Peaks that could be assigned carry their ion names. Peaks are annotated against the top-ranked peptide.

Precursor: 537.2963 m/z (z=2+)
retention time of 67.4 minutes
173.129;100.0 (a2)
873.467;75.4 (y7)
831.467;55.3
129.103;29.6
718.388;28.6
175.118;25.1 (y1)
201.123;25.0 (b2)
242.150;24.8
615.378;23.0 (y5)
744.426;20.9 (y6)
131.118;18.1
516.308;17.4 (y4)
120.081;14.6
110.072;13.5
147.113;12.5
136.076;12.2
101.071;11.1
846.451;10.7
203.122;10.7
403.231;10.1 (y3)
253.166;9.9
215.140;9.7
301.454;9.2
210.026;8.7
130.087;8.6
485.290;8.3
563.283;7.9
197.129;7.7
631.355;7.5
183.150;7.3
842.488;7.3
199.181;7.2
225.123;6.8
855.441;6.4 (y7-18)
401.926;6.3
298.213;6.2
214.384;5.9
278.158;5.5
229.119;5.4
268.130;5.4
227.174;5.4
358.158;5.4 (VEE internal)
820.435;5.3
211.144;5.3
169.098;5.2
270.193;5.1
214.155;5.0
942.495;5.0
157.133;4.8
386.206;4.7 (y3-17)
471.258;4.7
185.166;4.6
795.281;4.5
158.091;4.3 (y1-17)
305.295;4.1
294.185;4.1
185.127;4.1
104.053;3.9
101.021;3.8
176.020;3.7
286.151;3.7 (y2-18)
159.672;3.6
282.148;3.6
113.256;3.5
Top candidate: TVEEVIVER, high
Mods: none; Formula: C46H80N12O17; Calculated mass: 1072.5764 Da; Mass error: +1.5 ppm; Share of listed intensity explained: 41%; Bond coverage: 6 of 8; Stretches of unproven order: T1-V2, V7-E8

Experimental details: The sample was prepared from Sus scrofa domesticus. Protease used: trypsin. Instrument used: Q Exactive HF. Fragmentation used: HCD.